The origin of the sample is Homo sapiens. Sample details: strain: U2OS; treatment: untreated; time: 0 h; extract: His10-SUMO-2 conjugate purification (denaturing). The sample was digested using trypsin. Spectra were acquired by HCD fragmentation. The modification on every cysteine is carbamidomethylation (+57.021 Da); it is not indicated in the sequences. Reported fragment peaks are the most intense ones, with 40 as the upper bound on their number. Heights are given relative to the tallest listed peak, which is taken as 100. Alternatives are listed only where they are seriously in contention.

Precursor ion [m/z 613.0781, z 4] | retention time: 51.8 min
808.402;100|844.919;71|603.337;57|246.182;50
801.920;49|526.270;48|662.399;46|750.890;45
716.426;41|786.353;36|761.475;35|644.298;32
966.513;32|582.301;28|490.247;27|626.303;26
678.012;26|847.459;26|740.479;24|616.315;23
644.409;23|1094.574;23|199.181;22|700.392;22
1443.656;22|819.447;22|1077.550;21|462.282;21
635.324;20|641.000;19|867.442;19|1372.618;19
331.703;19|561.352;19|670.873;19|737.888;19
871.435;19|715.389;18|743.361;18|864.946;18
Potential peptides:
1. KPHVVTVAGENRDAQMLIEDVK (confidence 90%)
Formula: C105H177N31O34S; Matched intensity: 41%; Bonds covered: 10 of 21; Protein: Transcription elongation factor SPT6 (SUPT6H, Q7KZ85); Protein's organism: Homo sapiens; Precursor neutral mass: 2448.283 Da; Order taken from the database: K1-V4, A8-A14, E19-D20, V21-K22
Annotation: 246.182 y2, 331.703 b6^2, 462.282 b4, 490.247 y4, 561.352 b5, 603.337 y5, 662.399 b6, 716.426 y6, 737.888 b14^2, 761.475 b7, 801.920 b15^2, 844.919 y15^2, 847.459 y7, 867.442 b16^2